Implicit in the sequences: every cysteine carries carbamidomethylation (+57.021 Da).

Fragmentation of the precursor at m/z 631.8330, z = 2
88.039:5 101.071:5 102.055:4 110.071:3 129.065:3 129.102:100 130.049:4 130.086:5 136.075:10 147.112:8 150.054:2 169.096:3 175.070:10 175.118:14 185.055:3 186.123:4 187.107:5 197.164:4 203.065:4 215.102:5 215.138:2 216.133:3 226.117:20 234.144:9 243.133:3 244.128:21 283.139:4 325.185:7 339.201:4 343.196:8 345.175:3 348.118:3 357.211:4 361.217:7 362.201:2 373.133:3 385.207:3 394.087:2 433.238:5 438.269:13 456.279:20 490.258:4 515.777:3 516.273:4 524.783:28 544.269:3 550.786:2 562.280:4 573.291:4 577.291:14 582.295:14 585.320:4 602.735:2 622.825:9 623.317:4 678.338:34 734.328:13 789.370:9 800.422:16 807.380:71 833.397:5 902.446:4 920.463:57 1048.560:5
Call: VDKLETSESVR
Estimated probability: 99%
Elemental formula: C52H91N15O21
Theoretical neutral mass: 1261.6514 Da
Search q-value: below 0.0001
Organism: Sparus aurata
Residues the ladder does not order: S9-V10
Fragment ions: Imm-D (88.04), Imm-E (102.06), y1 (175.12), a2 (187.11), b2 (215.10), int. LE-CO (215.14), int. DK-CO (216.13), int. LE (243.13), int. DK (244.13), b3-H2O (325.19), b3 (343.20), int. DKL (357.21), y3 (361.22), b4-H2O (438.27), b4 (456.28), y4 (490.26), y9-H2O²⁺ (515.78), y9-NH3²⁺ (516.27), y9²⁺ (524.78), y10-H2O²⁺ (573.29), y5 (577.29), y10²⁺ (582.30), b5 (585.32), parent-H2O²⁺ (622.83), parent-NH3²⁺ (623.32), y6 (678.34), y7-H2O (789.37), y7 (807.38), b8 (902.45), y8 (920.46), y9 (1048.56)

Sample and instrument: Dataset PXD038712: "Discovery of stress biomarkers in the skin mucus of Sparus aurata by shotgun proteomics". The analysed material came from Sparus aurata. Digestion protease: trypsin. For these measurements the instrument was Q Exactive.